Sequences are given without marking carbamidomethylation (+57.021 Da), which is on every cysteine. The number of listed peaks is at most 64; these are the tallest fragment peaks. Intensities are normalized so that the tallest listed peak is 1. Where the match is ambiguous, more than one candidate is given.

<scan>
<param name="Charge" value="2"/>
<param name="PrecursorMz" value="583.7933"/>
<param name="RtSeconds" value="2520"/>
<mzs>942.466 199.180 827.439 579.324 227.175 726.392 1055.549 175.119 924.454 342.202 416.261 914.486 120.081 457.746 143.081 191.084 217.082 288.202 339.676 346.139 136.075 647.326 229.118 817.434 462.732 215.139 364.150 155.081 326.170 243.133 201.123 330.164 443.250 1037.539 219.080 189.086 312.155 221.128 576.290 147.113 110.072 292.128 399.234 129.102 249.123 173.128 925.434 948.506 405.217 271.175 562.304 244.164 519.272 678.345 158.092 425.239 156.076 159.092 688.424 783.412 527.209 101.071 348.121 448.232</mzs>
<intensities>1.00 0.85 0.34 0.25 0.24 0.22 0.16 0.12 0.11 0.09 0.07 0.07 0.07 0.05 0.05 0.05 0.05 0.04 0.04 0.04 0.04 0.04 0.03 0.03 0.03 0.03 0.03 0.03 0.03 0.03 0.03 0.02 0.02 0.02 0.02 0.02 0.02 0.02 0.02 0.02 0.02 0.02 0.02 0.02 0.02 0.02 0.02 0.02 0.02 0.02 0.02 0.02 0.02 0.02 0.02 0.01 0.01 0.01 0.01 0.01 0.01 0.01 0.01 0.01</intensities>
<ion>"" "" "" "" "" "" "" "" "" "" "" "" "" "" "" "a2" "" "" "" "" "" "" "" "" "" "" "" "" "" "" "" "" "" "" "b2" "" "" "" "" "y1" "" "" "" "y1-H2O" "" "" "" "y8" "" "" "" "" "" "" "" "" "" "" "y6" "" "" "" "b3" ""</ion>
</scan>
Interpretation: SMEMSLLEVK [90%]
Modified residues: none
Calculated monoisotopic mass: 1165.5723 Da
Bond coverage: 4 of 9
Measured neutral mass: 1165.572 Da
Stretches of unproven order: S1-M2, S5-V9

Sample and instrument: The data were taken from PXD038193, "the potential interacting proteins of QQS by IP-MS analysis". Biological source: Arabidopsis thaliana. The sample: material: anthers; time: flower stage 12-15; genotype: QQS overexpression (35S:QQS-GFP); extract: anti-GFP immunoprecipitation. Proteolytic enzyme: trypsin. How were the spectra acquired? On LTQ, using HCD.